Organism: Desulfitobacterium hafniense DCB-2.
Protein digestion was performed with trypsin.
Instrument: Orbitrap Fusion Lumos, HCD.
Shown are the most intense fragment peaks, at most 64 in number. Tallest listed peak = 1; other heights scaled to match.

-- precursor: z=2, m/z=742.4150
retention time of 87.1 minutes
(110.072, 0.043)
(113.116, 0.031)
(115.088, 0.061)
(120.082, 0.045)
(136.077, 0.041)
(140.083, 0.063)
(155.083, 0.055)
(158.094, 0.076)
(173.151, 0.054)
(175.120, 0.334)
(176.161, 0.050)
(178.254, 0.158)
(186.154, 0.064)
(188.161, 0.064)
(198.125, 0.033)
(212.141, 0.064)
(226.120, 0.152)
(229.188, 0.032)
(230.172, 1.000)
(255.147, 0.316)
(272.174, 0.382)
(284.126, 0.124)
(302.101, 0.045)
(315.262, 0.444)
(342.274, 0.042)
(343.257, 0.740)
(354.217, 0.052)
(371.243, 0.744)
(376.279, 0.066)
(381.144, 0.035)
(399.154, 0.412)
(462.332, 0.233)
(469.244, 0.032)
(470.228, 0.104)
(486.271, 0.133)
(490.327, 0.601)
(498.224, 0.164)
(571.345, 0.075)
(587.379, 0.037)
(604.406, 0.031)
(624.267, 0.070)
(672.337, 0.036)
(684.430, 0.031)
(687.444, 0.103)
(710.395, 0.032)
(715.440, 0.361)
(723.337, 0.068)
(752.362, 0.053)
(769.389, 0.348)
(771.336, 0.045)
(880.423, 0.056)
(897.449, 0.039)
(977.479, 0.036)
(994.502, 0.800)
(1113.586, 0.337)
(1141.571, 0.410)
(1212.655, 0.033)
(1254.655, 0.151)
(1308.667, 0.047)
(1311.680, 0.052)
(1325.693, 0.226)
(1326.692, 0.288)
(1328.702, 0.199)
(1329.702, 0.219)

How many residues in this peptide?
A total of 11 residues.

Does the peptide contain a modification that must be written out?
Reportable modification: yes; a TMT 6/10/11-plex tag on the N-terminus.

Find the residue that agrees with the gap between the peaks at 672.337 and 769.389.
The observed gap, 97.052, agrees with the residue mass of proline (P), 97.053.

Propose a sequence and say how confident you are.
(tmt)-LFPQPGEDVPR (high)

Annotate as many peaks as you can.
imm. F = 120.082, internal PG = 155.083, y1-NH3 = 158.094, y1 = 175.120, internal PQ-CO = 198.125, internal PQ = 226.120, tag ion = 230.172, y2-NH3 = 255.147, y2 = 272.174, internal PGE = 284.126, internal GED = 302.101, a1 = 315.262, b1 = 343.257, y3-NH3 = 354.217, y3 = 371.243, internal PGED = 399.154, a2 = 462.332, y4-NH3 = 469.244, y4 = 486.271, b2 = 490.327, internal PGEDV = 498.224, b3 = 587.379, internal PQPGED = 624.267, y6 = 672.337, a4 = 687.444, b4 = 715.440, y7-NH3 = 752.362, y7 = 769.389, y8-NH3 = 880.423, y8 = 897.449, y9-NH3 = 977.479, y9 = 994.502, b8 = 1113.586, y10 = 1141.571, b9 = 1212.655

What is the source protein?
Restriction modification system DNA specificity domain protein (Dhaf_3951, B8FSH6), residues 186 to 196.